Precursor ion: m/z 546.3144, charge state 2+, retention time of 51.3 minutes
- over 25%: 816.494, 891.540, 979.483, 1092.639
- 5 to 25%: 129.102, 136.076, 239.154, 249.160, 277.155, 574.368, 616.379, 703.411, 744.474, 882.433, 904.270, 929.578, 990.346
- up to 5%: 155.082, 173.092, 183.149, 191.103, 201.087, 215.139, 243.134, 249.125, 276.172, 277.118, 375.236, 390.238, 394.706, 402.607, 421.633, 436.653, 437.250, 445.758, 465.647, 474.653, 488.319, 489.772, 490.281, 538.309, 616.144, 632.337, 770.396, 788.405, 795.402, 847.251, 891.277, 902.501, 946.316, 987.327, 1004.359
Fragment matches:
mz,ion
375.24,y3
488.32,y4
616.38,y5
744.47,y6
891.54,y7
201.09,b2
437.25,b7++
173.09,a2
Rank 1: AEFKQIRSI (confidence 99%)
PTMs: none | Molecular formula: C49H82N14O14 | Share of listed intensity explained: 17% | Bonds covered: 6 of 8 | Source protein: Protein-tyrosine kinase 2-beta (PTK2B, Q14289) | Position in protein: 300-308 | Species: Homo sapiens

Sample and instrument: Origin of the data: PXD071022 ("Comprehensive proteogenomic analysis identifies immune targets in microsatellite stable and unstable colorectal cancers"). The sample was obtained from Homo sapiens. Sample conditions: material: primary tumor tissue (large intestine); clinical group: mucinous adenocarcinoma; extract: HLA class I peptides (W6/32 immunoprecipitation). Keep in mind that nobody digested this sample with a protease before measuring it. Measurements were performed with Orbitrap Ascend as the instrument.